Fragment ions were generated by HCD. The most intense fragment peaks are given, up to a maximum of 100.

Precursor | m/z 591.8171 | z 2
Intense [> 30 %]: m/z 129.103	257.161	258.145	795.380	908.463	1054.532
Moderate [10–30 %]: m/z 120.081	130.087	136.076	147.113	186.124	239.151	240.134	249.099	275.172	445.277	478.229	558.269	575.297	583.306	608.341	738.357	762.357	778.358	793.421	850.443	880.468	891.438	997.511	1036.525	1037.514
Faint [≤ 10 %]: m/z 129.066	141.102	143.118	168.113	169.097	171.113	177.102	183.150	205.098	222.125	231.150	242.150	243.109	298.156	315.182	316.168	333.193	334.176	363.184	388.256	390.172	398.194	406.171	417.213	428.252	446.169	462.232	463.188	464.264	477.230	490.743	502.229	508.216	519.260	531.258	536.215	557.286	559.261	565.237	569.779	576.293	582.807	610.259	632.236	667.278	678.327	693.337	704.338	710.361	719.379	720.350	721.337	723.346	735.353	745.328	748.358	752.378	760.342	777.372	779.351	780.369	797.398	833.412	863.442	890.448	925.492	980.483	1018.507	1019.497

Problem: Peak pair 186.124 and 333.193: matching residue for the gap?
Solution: Subtraction gives 147.069, which matches the residue mass of phenylalanine (F) (147.068).

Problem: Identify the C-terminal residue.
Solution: Lysine (K)

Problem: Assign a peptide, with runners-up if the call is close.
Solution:
1. KGFGGQYGIQK [99%]

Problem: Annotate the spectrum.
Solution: y1 = 147.113, y2 = 275.172, y3 = 388.256, y4 = 445.277, y5 = 608.341, y7 = 793.421, y8 = 850.443, y9 = 997.511, y10 = 1054.532, b2 = 186.124, b3 = 333.193, b6 = 575.297, b7 = 738.357, b8 = 795.380, b8++ = 398.194, b9 = 908.463, b10 = 1036.525, y1-H2O = 129.103, y1-NH3 = 130.087, y2-H2O = 257.161, y2-NH3 = 258.145, y4-NH3 = 428.252, y6-NH3 = 719.379, y8-NH3 = 833.412, y8-NH3++ = 417.213, y9-NH3 = 980.483, y9-NH3++ = 490.743, y10-NH3 = 1037.514, y10-NH3++ = 519.260, b2-H2O = 168.113, b2-NH3 = 169.097, b3-H2O = 315.182, b3-NH3 = 316.168, b6-H2O = 557.286, b6-NH3 = 558.269, b7-H2O = 720.350, b7-NH3 = 721.337, b8-H2O = 777.372, b8-NH3 = 778.358, b9-H2O = 890.448, b9-NH3 = 891.438, b10-H2O = 1018.507, b10-NH3 = 1019.497, a7 = 710.361, a9 = 880.468, precursor-H2O++ = 582.807, precursor-NH3++ = 583.306, int(GI-CO) = 143.118, int(GI) = 171.113, int(GF-CO) = 177.102, int(GF) = 205.098, int(IQ) = 242.150, int(GGQ) = 243.109, int(YGI) = 334.176, int(GGQY) = 406.171, int(QYGI) = 462.232, F immonium = 120.081, Y immonium = 136.076

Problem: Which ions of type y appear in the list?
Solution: y1, y2, y3, y4, y5, y7, y8, y9 and y10.

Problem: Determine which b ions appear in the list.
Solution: b2, b3, b6, b7, b8, b9 and b10.